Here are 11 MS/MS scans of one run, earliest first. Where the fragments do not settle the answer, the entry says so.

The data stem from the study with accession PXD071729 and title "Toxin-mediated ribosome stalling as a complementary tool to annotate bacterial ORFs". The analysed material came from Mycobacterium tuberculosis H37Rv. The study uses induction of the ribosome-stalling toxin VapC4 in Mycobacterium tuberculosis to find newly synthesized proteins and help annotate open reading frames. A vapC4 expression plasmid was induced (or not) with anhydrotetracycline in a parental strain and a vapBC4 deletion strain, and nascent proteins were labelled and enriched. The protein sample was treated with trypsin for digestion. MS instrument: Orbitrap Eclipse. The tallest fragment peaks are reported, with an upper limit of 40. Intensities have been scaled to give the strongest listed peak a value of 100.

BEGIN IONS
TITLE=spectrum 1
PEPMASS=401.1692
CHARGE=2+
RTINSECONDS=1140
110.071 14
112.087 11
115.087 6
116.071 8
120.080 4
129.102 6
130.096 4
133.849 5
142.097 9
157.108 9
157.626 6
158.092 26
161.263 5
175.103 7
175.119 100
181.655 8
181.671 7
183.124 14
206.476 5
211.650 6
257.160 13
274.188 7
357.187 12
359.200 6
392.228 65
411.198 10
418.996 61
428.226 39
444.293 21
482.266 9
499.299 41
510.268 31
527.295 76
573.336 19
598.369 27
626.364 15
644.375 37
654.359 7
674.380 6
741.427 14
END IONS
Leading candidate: none found
Neutral mass: 800.324 Da

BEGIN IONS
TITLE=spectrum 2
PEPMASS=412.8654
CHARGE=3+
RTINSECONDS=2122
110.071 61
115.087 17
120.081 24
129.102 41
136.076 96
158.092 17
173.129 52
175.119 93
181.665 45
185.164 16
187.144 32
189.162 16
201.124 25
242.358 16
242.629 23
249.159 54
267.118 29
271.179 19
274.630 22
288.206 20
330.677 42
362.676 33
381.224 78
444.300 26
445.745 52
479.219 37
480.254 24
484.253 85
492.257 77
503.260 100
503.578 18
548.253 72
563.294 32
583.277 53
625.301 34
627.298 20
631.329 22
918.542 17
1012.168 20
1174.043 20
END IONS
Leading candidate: AC(+57.02)DEIRPGYR, probability 0.99
Calculated mass: 1235.5717 Da; Bond coverage: 6 of 9; Neutral mass: 1235.574 Da
Peak assignments: 503.260 -> y_8^2 | 136.076 -> imm. Y | 175.119 -> y_1 | 381.224 -> y_6^2 | 492.257 -> y_4 | 583.277 -> y_9^2 | 445.745 -> y_7^2 | 631.329 -> y_5-17 | 158.092 -> y_1-17

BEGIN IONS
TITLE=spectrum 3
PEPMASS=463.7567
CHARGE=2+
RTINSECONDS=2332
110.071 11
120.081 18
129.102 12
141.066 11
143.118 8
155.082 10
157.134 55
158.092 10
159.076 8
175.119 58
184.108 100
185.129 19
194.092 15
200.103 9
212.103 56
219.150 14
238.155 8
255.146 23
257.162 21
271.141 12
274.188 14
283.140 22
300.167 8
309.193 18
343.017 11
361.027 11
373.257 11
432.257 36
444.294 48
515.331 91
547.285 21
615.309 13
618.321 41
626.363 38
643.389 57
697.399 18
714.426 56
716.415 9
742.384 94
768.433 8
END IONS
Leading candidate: ALAGAPDGVR, probability 0.40
Neutral mass: 925.499 Da
Peak assignments: 742.384 -> y_8 | 175.119 -> y_1 | 157.134 -> a_2 | 257.162 -> y_2-17 | 185.129 -> b_2 | 274.188 -> y_2 | 158.092 -> y_1-17 | 200.103 -> internal-AGA | 238.155 -> b_3-18

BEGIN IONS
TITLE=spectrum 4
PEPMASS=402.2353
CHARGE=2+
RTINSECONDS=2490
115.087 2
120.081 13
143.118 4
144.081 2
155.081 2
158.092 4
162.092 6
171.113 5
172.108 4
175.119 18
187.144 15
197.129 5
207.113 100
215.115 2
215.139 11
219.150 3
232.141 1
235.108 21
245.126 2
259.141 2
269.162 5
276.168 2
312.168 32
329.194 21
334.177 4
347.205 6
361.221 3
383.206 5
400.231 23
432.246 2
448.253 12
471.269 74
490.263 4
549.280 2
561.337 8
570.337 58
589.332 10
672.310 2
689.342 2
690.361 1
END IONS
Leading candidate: ELLTATR, probability 0.90
Calculated mass: 802.4549 Da; Bond coverage: 5 of 6; Neutral mass: 802.456 Da
Peak assignments: 329.194 -> y_3-18 | 175.119 -> y_1 | 448.253 -> y_4 | 215.139 -> a_2 | 561.337 -> y_5 | 347.205 -> y_3 | 158.092 -> y_1-17 | 259.141 -> y_2-17 | 276.168 -> y_2
Apparently also in the isolation window: SFVAAPGR, charge 2, m/z 402.72; its peaks: 232.141 -> y_2 | 235.108 -> b_2 | 334.177 -> b_3 | 400.231 -> y_4 | 471.269 -> y_5 | 570.337 -> y_6

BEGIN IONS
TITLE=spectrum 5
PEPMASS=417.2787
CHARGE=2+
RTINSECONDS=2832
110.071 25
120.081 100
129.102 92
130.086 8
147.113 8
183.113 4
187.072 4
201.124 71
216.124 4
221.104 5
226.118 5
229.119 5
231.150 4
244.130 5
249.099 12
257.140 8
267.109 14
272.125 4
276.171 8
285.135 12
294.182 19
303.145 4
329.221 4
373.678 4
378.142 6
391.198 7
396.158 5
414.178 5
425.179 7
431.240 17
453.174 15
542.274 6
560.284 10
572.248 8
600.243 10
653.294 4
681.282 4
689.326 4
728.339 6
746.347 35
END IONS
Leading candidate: none found
Neutral mass: 832.543 Da
A peptide near this m/z would explain some peaks: FKDLGEEHFK, charge 3, m/z 417.21; its peaks: 147.113 -> y_1 | 276.171 -> b_2 | 294.182 -> y_2 | 391.198 -> b_3 | 431.240 -> y_3 | 560.284 -> y_4 | 689.326 -> y_5 | 746.347 -> y_6

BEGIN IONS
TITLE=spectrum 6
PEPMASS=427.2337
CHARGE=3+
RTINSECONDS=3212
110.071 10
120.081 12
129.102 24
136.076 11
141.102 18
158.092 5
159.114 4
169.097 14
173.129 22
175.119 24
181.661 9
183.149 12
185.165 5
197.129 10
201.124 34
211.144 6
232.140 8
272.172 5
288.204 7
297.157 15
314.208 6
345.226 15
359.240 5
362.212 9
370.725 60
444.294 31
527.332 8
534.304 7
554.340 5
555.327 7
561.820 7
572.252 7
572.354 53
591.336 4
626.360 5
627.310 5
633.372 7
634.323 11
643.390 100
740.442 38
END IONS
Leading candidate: no confident match
Neutral mass: 1278.679 Da
A peptide near this m/z would explain some peaks: LPAQVLGR, charge 2, m/z 427.27; its peaks: 175.119 -> y_1 | 211.144 -> b_2 | 232.140 -> y_2 | 345.226 -> y_3 | 444.294 -> y_4 | 572.354 -> y_5 | 643.390 -> y_6 | 740.442 -> y_7

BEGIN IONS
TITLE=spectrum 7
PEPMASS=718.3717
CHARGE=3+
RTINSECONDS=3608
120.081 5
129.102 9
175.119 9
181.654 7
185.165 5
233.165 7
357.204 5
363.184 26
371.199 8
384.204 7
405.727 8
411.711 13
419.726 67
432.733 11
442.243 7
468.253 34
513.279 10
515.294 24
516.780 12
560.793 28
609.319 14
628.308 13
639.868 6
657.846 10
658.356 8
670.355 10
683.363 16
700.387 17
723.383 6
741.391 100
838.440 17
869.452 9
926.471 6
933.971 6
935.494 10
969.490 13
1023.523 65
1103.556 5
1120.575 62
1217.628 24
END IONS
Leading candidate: SKAEAGDTDIHALLPESSRR, probability 0.90
Calculated mass: 2152.0873 Da; Bond coverage: 5 of 19; Neutral mass: 2152.093 Da
Peak assignments: 969.490 -> y_18^2 | 869.452 -> y_16^2 | 175.119 -> y_1 | 639.868 -> y_11^2 | 933.971 -> y_17^2
Apparently also in the isolation window: IDIRGDAPPPPPGQPEPGVSR, charge 3, m/z 718.05; its peaks: 515.294 -> y_5 | 670.355 -> b_6 | 741.391 -> b_7 | 838.440 -> b_8 | 926.471 -> y_9 | 935.494 -> b_9 | 1023.523 -> y_10 | 1120.575 -> y_11 | 1217.628 -> y_12

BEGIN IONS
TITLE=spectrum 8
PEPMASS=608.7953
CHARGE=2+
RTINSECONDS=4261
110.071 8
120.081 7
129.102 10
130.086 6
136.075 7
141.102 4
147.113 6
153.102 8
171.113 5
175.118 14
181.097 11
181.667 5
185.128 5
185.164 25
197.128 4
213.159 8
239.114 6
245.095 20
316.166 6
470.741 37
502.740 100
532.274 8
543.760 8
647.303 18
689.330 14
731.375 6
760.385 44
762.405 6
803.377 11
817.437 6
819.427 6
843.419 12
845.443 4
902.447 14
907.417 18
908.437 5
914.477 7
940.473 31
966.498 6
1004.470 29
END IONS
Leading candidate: unknown
Neutral mass: 1215.576 Da
A peptide near this m/z would explain some peaks: VLPM(+15.99)LDEVER, charge 2, m/z 608.82; its peaks: 175.118 -> y_1 | 213.159 -> b_2 | 532.274 -> y_4 | 647.303 -> y_5 | 760.385 -> y_6 | 907.417 -> y_7 | 1004.470 -> y_8

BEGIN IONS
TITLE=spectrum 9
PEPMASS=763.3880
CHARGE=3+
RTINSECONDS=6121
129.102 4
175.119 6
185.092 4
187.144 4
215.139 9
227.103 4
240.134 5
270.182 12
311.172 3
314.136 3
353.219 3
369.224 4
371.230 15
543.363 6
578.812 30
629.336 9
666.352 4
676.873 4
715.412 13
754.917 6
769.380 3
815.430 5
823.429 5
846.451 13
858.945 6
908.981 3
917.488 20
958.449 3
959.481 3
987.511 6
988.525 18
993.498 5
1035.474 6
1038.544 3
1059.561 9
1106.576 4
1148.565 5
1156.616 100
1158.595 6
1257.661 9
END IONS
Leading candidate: no confident match
Neutral mass: 2287.142 Da
A peptide near this m/z would explain some peaks: GVLTPAAAMGDALLAR, charge 2, m/z 763.92; its peaks: 175.119 -> y_1 | 270.182 -> b_3 | 371.230 -> b_4 | 543.363 -> y_5 | 715.412 -> y_7 | 846.451 -> y_8 | 917.488 -> y_9 | 988.525 -> y_10 | 1059.561 -> y_11 | 1156.616 -> y_12 | 1257.661 -> y_13

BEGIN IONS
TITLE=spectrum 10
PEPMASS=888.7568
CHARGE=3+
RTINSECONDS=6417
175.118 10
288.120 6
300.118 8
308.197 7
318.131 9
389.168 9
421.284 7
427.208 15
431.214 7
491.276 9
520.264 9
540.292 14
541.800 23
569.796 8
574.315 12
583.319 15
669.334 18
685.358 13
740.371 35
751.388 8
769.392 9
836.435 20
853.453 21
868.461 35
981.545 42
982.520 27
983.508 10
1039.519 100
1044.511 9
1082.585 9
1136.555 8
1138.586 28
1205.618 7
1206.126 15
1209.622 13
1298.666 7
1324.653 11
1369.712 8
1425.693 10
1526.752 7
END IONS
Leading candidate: M(+15.99)ENPAGTVGEIWVQGDNVGLGYWR, probability 0.40
Neutral mass: 2663.249 Da
Peak assignments: 175.118 -> y_1 | 1044.511 -> y_19-18^2 | 751.388 -> y_6 | 1136.555 -> y_10

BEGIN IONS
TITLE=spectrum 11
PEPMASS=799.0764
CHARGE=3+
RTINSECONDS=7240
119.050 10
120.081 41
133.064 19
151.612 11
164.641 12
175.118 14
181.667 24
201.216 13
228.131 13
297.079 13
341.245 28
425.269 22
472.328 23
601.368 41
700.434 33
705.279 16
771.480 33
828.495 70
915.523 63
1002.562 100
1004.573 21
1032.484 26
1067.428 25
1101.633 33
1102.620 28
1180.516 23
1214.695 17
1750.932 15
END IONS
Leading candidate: not identified
Neutral mass: 2394.207 Da
A peptide near this m/z would explain some peaks: GGFPDGC(+57.02)FQTLLVSSGAVEAILR, charge 3, m/z 798.74; its peaks: 175.118 -> y_1 | 601.368 -> y_5 | 700.434 -> y_6 | 828.495 -> y_8 | 915.523 -> y_9 | 1002.562 -> y_10 | 1067.428 -> b_10 | 1101.633 -> y_11 | 1180.516 -> b_11